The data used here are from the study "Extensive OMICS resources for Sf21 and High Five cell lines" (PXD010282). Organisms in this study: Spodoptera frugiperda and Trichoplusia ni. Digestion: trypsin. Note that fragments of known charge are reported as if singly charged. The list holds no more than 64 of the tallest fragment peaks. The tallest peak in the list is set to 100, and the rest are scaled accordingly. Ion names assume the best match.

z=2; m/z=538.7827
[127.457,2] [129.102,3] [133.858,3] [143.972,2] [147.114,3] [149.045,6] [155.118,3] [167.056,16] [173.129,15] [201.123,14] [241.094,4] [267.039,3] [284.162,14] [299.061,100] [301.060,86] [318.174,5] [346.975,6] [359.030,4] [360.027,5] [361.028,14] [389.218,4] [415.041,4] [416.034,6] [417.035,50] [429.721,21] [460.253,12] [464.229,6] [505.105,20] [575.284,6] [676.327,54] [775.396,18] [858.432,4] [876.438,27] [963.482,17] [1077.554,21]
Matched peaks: 147.11 is y1, 318.17 is y3, 389.22 is y4, 460.25 is y5, 575.28 is y6, 676.33 is y7, 775.40 is y8, 876.44 is y9, 963.48 is y10, 201.12 is b2, 129.10 is y1-18, 858.43 is y9-18, 429.72 is y9-18(2+), 284.16 is b3-18, 173.13 is a2
Top candidate: LSTVTDAAGNK, probability 0.99
Elemental formula: C44H77N13O18
Precursor mass error: -0.1 ppm